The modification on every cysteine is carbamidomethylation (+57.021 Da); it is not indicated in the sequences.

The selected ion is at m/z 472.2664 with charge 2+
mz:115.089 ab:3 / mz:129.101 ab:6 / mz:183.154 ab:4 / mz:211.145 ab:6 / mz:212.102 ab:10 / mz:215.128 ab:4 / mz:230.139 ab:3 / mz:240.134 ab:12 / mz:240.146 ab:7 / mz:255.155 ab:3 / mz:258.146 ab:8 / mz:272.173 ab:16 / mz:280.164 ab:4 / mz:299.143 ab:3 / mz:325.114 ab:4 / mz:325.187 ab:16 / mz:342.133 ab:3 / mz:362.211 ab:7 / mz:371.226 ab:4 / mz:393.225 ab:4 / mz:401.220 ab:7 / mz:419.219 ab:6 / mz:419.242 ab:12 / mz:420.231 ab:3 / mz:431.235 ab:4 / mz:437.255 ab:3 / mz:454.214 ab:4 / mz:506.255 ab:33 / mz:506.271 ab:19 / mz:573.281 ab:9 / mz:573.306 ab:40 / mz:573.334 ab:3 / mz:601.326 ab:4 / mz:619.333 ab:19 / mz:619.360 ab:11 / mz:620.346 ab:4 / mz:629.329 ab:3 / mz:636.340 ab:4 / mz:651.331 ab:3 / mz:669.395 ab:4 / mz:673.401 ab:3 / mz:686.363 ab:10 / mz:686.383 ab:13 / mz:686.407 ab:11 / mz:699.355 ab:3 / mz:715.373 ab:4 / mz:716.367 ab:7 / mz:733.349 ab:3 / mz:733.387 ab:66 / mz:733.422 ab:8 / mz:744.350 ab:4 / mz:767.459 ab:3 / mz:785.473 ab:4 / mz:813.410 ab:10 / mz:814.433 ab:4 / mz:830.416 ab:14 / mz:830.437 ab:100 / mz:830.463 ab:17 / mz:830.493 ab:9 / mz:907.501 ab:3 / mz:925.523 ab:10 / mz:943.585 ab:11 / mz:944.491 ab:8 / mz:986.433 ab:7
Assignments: y1-H2O at 129.101, b2 at 211.145, int(PN) at 212.102, y2-NH3 at 258.146, b3 at 325.187, y3 at 362.211, y4-H2O at 401.220, y4 at 419.219, y5 at 506.255, y6-H2O at 601.326, y6 at 619.333, y7-H2O at 715.373, y7-NH3 at 716.367, y7 at 733.387, y8-NH3 at 813.410, y8 at 830.437
Matches:
1) LPNLSGSQK, probability 99%
Mods: none | Elemental formula: C40H70N12O14 | Theoretical neutral mass: 942.5134 Da | Error: +5.1 ppm | Bonds covered: 6 of 8 | Neutral mass: 942.518 Da | Residues the ladder does not order: S7-K9

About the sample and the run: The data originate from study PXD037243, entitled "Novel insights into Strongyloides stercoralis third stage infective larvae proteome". Source species: Strongyloides stercoralis. Recorded for this sample: material: infective third-stage larvae (iL3); time: 3 days agar plate culture; extract: RapiGest SF in TEAB lysate, tryptic digest. The enzyme used for digestion was trypsin. Spectrometer: TripleTOF 5600.